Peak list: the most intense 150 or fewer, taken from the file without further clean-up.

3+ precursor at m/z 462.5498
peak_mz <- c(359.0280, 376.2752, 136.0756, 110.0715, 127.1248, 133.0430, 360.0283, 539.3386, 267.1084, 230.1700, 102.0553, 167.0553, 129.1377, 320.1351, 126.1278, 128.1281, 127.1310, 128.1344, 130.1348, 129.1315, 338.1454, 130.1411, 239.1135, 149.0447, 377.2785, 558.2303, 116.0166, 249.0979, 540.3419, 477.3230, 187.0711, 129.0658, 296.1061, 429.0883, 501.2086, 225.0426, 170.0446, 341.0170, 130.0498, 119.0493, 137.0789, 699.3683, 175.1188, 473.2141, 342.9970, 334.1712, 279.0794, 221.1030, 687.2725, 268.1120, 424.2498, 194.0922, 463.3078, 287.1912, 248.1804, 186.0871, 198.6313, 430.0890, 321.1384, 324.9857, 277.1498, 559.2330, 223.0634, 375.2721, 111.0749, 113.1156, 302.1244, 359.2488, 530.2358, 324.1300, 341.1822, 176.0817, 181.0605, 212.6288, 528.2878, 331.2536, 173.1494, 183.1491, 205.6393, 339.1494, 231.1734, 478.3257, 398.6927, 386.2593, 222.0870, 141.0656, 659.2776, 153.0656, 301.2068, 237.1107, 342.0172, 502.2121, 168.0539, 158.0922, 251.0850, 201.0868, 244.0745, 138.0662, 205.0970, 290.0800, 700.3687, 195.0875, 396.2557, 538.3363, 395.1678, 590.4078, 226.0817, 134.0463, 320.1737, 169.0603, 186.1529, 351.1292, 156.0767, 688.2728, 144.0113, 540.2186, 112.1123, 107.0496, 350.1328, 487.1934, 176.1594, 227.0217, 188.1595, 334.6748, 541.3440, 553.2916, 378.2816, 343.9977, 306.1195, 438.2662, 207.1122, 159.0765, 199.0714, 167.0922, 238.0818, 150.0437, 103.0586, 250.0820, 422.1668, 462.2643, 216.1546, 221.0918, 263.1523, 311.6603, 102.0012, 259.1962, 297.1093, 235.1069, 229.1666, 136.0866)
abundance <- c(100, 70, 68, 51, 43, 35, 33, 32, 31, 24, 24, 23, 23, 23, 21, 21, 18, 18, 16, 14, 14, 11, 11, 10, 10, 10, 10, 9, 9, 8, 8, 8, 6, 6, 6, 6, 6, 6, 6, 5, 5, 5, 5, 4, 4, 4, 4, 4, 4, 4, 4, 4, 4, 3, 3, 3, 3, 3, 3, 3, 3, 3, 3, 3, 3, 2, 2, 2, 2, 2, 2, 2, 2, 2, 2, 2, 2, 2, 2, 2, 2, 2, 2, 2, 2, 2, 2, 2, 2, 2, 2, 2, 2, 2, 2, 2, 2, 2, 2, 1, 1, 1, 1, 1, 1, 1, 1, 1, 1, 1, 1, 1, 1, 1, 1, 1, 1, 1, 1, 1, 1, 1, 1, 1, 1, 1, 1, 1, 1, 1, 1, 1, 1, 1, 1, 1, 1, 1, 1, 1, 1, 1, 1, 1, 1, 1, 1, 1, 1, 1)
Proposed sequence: HEAYGEC[Carbamidomethyl]YK[TMT6plex] 99%
Mass error: -0.6 ppm; Cleavages seen: 7 of 8; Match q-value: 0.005; Species: Homo sapiens; Neutral mass: 1384.628 Da; Order not shown by the fragments: H1-E2
Fragment ions:
102.0553 immonium E
103.0586 immonium E isotope
110.0715 immonium H
111.0749 immonium H isotope
126.1278 reporter ion
127.1248 reporter ion
127.1310 reporter ion
128.1281 reporter ion
128.1344 reporter ion
129.1315 reporter ion
129.1377 reporter ion
130.1348 reporter ion
130.1411 reporter ion
133.0430 immonium C(cam)
134.0463 immonium C(cam) isotope
136.0756 immonium Y
137.0789 immonium Y isotope
159.0765 internal GE-CO
169.0603 internal GE-H2O
187.0711 internal GE
201.0868 internal EA
207.1122 internal AY-CO
221.0918 internal YG
230.1700 whole tag
231.1734 whole tag isotope
235.1069 internal AY
239.1135 a(2)
249.0979 b(2)-H2O
267.1084 b(2)
268.1120 b(2) isotope
290.0800 internal EC[Carbamidomethyl]
320.1351 b(3)-H2O
321.1384 b(3)-H2O isotope
338.1454 b(3)
339.1494 b(3) isotope
350.1328 internal YGE
359.2488 y(1)-NH3
376.2752 y(1)
377.2785 y(1) isotope
378.2816 y(1) 2nd isotope
473.2141 a(4)
501.2086 b(4)
502.2121 b(4) isotope
530.2358 a(5)
539.3386 y(2)
540.2186 b(5)-H2O
540.3419 y(2) isotope
541.3440 y(2) 2nd isotope
558.2303 b(5)
559.2330 b(5) isotope
659.2776 a(6)
687.2725 b(6)
688.2728 b(6) isotope
699.3683 y(3)
700.3687 y(3) isotope

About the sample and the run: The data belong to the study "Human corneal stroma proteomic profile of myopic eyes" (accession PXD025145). The specimen is from Homo sapiens. Sample details: run type: fraction series; material: corneal stroma tissue (surgical lenticule); clinical group: myopia; tmt channels: low myopia (3 pools) and high myopia (3 pools); fraction: fraction 2. Cleaved with trypsin. Acquisition details: instrument Q Exactive, fragmentation HCD.